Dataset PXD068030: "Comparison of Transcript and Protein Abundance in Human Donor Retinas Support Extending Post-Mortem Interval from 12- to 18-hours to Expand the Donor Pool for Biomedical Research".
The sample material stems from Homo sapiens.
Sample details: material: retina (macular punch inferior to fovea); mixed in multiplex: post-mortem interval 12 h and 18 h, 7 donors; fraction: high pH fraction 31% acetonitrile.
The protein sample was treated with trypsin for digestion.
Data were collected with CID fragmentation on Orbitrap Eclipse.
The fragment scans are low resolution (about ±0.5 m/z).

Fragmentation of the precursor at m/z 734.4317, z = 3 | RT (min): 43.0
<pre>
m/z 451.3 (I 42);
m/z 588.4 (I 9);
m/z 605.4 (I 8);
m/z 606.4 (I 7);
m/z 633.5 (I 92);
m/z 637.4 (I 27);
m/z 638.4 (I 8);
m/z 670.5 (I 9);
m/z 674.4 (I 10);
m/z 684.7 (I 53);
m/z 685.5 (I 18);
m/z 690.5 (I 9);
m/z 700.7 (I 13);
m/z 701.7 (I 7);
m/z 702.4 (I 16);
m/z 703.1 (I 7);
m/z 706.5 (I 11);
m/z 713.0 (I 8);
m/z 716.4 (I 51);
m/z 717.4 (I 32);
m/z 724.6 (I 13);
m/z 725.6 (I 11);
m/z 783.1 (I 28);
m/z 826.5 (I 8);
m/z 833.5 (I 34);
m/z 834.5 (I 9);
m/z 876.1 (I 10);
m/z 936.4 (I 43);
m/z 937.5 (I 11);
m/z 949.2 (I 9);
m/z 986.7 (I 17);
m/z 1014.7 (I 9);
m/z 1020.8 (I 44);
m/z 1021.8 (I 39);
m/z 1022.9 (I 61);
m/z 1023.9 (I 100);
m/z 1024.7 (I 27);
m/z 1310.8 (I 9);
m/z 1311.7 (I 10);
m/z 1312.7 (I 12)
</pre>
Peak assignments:
mz,ion
451.3,y1 +K(+304.21)
637.4,y3 +SV
833.5,y5 +PV
633.5,y6²⁺ +K(+304.21)
936.4,b6
684.7,b7²⁺ +K(+304.21)
826.5,b10²⁺ +PVS
876.1,b11²⁺ +V
724.6,b8-H2O²⁺
783.1,y9²⁺ or b9²⁺
638.4,y3 isotope
834.5,y5 isotope
937.5,b6 isotope
Leading candidate: (+304.21)-SNMSPDK(+304.21)PVSVK(+304.21)
Confidence in the match: almost certain, 99%
Chemical formula: C78[13C]21H168N18[15N]6O28S
Monoisotopic mass: 2200.2707 Da
Matched intensity: 40%
Bonds covered: 5 of 11
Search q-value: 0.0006
Precursor neutral mass: 2200.273 Da
Stretches of unproven order: S1-D6, P8-V9